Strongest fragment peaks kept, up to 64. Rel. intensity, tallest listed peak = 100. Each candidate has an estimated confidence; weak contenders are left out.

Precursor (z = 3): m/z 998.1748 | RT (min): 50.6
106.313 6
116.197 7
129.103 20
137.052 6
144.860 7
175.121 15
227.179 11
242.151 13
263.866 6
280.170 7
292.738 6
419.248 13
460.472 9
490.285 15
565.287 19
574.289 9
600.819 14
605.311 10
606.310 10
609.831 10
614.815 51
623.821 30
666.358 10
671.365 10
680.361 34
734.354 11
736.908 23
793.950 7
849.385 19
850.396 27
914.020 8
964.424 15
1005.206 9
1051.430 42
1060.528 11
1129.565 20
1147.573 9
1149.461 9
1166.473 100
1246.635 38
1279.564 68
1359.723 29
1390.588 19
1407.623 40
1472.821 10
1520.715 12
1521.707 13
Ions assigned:
175.121	y1
227.179	int(LL)
242.151	int(LQ)
419.248	y3
490.285	y4
565.287	b11-H2O^2
574.289	b11^2
605.311	y5
614.815	b12-H2O^2
623.821	b12^2
671.365	b13-H2O^2
680.361	b13^2
734.354	y6
736.908	b14^2
849.385	y7
850.396	b8
914.020	b17^2
964.424	y8
1051.430	y9
1060.528	b10
1129.565	y20^2
1147.573	b11
1149.461	y10-NH3
1166.473	y10
1246.635	b12
1279.564	y11
1359.723	b13
1390.588	y12-NH3
1407.623	y12
1472.821	b14
1520.715	y13
1521.707	y13+i
Match: KSGLYEGDPISVLLLQLDSDDEDAMLR
ID confidence: secure
Mods: none
Calculated monoisotopic mass: 2991.4747 Da
Precursor error: +9.3 ppm
Intensity explained: 85%
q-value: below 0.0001
Measured neutral mass: 2991.503 Da
Order not shown by the fragments: K1-G7, P9-I10, M25-L26

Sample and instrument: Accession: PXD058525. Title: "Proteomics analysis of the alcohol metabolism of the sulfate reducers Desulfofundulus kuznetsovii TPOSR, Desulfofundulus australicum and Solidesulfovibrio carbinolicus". Recorded for this sample: material: cells; genotype: wild type; treatment: electron donor: ethanol; dose: 20 mM; medium: sulfate basal medium with cobalt and vitamin B12; time: mid-exponential phase. Proteolysis was carried out with trypsin. Instrument and fragmentation method: Orbitrap Exploris 480, HCD.